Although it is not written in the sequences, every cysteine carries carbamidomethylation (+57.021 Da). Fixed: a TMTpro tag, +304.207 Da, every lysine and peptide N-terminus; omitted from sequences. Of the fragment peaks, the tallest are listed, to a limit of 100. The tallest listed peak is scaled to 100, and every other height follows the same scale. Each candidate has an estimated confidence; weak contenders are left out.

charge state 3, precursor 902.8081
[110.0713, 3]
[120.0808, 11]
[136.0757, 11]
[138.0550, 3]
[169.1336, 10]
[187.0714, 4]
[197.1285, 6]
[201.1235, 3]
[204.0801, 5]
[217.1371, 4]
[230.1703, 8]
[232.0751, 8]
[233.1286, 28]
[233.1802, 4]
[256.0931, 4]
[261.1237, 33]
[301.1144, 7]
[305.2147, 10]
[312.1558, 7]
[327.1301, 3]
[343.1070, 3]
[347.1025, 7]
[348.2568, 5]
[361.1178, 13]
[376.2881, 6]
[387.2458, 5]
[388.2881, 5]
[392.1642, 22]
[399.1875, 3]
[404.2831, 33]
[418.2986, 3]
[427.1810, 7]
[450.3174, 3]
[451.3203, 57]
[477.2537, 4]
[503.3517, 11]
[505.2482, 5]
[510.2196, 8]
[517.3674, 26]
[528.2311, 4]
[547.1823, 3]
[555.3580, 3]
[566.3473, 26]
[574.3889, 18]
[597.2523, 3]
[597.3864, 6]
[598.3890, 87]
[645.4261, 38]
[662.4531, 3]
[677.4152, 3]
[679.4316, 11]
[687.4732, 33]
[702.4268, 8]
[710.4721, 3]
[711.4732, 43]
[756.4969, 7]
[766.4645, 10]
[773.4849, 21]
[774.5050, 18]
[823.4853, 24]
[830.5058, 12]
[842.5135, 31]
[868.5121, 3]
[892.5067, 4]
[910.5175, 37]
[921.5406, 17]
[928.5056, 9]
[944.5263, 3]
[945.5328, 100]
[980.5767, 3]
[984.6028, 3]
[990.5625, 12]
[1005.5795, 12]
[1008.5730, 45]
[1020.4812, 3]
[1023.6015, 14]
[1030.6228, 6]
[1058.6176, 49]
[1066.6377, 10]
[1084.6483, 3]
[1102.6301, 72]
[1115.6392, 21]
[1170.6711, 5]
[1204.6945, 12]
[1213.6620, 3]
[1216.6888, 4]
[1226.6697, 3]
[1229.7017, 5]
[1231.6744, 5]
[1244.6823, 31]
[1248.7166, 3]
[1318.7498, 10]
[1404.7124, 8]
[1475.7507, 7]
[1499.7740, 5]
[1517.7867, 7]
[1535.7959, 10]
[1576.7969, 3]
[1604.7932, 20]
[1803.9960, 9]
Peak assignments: 945.5328 b_6; 598.3890 y_2; 1102.6301 y_6; 451.3203 y_1; 1058.6176 b_7; 711.4732 y_3; 645.4261 b_3; 404.2831 b_1; 261.1237 internal PY; 842.5135 y_4; 1244.6823 b_9; 233.1286 internal PY-CO; 517.3674 b_2; 392.1642 internal PYM; 773.4849 b_4; 1115.6392 b_8; 1604.7932 b_12; 361.1178 internal ECA; 830.5058 b_5; 1005.5795 y_5; 120.0808 immonium F; 136.0757 immonium Y; 305.2147 cleaved tag; 928.5056 b_6-NH3; 232.0751 internal CA; 1404.7124 b_10; 347.1025 internal GEC; 1475.7507 b_11; 301.1144 internal QGD; 376.2881 a_1; 1030.6228 a_7; 505.2482 internal PYMI; 1231.6744 y_7; 204.0801 internal CA-CO; 187.0714 internal GE; 1216.6888 a_9; 1226.6697 b_9-H2O; 1576.7969 a_12; 343.1070 internal ECA-H2O; 1213.6620 y_7-H2O
Candidates, best first:
#1 VLQQGDIGECAEPYMIFK (0.99)
Mods: only the fixed ones
Calculated mass: 2705.4054 Da
Backbone bonds with an ion: 17 of 17
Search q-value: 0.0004

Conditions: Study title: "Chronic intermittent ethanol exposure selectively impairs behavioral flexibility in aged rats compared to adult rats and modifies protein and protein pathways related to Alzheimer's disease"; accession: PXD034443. The analysed material came from Rattus norvegicus. Proteolysis: trypsin. The peptides were measured on Q Exactive HF.